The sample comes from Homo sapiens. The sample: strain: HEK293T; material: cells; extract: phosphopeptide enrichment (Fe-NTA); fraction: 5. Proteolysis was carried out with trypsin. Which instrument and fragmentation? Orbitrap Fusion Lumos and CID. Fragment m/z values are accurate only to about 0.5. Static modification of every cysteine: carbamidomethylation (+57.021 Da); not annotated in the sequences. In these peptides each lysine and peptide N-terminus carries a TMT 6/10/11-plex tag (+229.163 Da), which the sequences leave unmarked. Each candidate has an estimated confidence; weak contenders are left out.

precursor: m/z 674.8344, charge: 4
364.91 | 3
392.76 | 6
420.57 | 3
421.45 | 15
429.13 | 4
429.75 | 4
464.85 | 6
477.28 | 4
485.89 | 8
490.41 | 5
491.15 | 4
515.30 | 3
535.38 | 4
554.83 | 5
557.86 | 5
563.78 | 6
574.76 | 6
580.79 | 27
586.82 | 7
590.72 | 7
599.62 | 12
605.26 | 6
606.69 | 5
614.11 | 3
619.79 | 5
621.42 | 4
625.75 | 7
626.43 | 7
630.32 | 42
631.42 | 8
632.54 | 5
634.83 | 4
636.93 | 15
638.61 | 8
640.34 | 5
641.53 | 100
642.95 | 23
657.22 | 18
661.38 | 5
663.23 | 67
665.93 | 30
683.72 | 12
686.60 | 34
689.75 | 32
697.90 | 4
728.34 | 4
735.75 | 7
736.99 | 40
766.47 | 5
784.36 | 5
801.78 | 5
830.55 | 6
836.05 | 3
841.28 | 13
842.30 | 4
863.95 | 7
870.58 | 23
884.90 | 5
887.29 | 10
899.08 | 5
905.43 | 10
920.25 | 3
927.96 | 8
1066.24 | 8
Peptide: LTADPGGSS(ph)ETSSQVLENHTK
Confidence in the match: 0.80
Alternatives: LTADPGGS(ph)SETSSQVLENHTK (0.15)
Too few site-determining ions to place the modification firmly.
Source protein: DNA repair protein complementing XP-C cells (XPC, Q01831)
Location: 339-359
What each peak is, taking the likeliest candidate:
- 663.23: b11++
- 630.32: b4+
- 736.99: y11++
- 686.60: y10++
- 689.75: y17+++
- 642.95: y9++
- 421.45: b7++
- 841.28: b7+
- 599.62: y8++
- 631.42: b4+ isotope
- 638.61: y15+++
- 784.36: b6+
- 766.47: b6-H2O+
- 884.90: y13++
- 842.30: b7+ isotope
- 477.28: y2+
- 836.05: y13-H3PO4++
- 515.30: b3+